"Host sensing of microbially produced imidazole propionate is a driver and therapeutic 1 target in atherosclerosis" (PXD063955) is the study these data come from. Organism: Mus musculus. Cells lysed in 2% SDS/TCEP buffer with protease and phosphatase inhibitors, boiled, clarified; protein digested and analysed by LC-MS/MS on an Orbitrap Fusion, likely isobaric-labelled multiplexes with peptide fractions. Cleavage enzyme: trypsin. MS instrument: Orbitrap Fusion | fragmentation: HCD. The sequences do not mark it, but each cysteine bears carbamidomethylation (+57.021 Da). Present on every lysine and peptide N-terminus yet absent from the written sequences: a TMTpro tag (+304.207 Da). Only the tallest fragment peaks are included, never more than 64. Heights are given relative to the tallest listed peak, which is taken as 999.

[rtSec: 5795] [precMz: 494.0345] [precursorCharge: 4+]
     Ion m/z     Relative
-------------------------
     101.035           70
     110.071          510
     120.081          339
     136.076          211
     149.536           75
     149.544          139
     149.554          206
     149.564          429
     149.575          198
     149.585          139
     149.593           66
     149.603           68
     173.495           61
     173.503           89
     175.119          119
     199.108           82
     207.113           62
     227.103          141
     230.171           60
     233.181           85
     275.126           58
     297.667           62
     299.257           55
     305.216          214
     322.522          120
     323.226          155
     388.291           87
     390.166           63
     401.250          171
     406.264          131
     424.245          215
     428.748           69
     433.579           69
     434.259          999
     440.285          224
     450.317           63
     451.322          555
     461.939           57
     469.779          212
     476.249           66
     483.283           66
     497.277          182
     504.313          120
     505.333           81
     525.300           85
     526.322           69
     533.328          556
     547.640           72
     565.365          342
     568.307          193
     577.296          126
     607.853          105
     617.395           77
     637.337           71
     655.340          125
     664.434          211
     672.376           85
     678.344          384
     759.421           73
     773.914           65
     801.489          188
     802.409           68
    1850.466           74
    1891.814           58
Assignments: 451.32 [y1], 565.37 [y2], 664.43 [y3], 801.49 [y4], 401.25 [y4^2+], 469.78 [y5^2+], 526.32 [y6^2+], 607.85 [y7^2+], 672.38 [y8^2+], 434.26 [b1], 533.33 [b2], 759.42 [b4], 406.26 [a1], 505.33 [a2], 199.11 [int. PE-28], 227.10 [int. PE], 275.13 [int. HH], 390.17 [int. PEY], 110.07 [imm. H], 136.08 [imm. Y], 305.22 [intact tag]
Interpretation: EVPEYLHHVNK (99%)
Chemical formula: C78[13C]14H143N19[15N]4O24
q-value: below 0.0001
Species: Mus musculus